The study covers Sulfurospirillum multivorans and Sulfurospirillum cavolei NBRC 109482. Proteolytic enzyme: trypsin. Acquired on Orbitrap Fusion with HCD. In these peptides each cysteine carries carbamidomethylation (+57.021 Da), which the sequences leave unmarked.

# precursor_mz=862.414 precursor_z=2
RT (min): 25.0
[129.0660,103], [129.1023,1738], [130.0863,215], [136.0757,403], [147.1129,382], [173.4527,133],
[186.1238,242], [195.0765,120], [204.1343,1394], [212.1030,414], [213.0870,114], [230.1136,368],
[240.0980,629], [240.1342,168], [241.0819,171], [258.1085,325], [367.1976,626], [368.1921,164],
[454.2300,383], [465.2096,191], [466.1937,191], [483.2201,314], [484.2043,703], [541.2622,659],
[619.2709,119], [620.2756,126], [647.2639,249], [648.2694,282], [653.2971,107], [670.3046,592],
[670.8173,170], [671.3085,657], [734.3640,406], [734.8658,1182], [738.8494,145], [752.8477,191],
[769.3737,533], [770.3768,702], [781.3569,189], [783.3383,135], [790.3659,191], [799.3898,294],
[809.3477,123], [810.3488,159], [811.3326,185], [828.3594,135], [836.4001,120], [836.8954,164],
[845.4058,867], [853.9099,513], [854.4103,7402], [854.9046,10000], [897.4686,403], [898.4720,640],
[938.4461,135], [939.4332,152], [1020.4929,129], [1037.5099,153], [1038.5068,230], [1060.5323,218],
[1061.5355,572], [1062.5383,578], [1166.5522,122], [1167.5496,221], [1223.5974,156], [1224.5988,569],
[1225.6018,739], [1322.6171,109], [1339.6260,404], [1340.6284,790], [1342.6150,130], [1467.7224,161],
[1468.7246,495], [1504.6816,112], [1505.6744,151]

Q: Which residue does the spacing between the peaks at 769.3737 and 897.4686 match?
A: Spacing 128.0949 -> lysine (K), residue mass 128.0950.

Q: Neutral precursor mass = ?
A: Multiplying (m/z − 1.00728) by 2 gives a neutral mass of 1722.813 Da.

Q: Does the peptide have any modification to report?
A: Negative.

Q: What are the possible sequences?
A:
1) QEKDYYKVESSYGK (99%)

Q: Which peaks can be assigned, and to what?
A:
129.1023  y1-H2O
130.0863  y1-NH3
136.0757  immonium Y
147.1129  y1
186.1238  y2-H2O
204.1343  y2
230.1136  a2
240.0980  b2-H2O
241.0819  b2-NH3
258.1085  b2
367.1976  y3
368.1921  b3-H2O
454.2300  y4
483.2201  b4-H2O
484.2043  b4-NH3
541.2622  y5
647.2639  b5-NH3
670.3046  y6
769.3737  y7
809.3477  b6-H2O
897.4686  y8
1060.5323  y9
1223.5974  y10
1339.6260  b11-H2O

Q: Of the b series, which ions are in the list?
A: b2.

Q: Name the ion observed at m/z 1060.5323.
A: m/z 1060.5323, ion y9, the last 9 residues (YKVESSYGK), charge 1+.